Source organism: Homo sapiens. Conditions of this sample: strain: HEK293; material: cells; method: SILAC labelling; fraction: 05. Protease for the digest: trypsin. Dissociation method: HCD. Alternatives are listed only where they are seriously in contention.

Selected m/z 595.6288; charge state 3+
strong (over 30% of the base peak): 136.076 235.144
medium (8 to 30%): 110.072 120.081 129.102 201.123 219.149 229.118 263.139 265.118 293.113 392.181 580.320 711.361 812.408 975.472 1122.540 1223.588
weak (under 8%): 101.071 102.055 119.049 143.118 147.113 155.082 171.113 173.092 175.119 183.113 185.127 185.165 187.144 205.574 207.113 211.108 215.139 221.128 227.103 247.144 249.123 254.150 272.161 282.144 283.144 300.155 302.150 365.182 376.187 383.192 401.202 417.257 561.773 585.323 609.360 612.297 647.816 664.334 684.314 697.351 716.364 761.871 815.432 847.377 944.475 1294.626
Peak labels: y1 147.11; y3 417.26; y4 580.32; y5 711.36; y6 812.41; y7 975.47; y8 1122.54; y8²⁺ 561.77; y9 1223.59; y9²⁺ 612.30; y10 1294.63; y10²⁺ 647.82; y11²⁺ 697.35; y12²⁺ 761.87; b2 263.14; b3 392.18; y1-H2O 129.10; a2 235.14; int VA-CO 143.12; int AT-H2O 155.08; int VA 171.11; int AT 173.09; int EV-CO 201.12; int EV-H2O 211.11; int TF-CO 221.13; int EV 229.12; int TF 249.12; int VAT-H2O 254.15; int YT 265.12; int VAT 272.16; int EVA-H2O 282.14; int YE 293.11; int EVA 300.16; int EVAT 401.20; Imm-E 102.06; Imm-F 120.08; Imm-Y 136.08
Candidates, best first:
- VYEVATFYTMYNRK: 99%
Modified residues: none; Formula: C83H121N19O23S; Mass error: +2.4 ppm; Explained intensity: 77%; Backbone bonds with an ion: 11 of 13; Protein: NADH dehydrogenase [ubiquinone] flavoprotein 2, mitochondrial (NDUFV2, P19404); Location: 112-125; Neutral mass: 1783.865 Da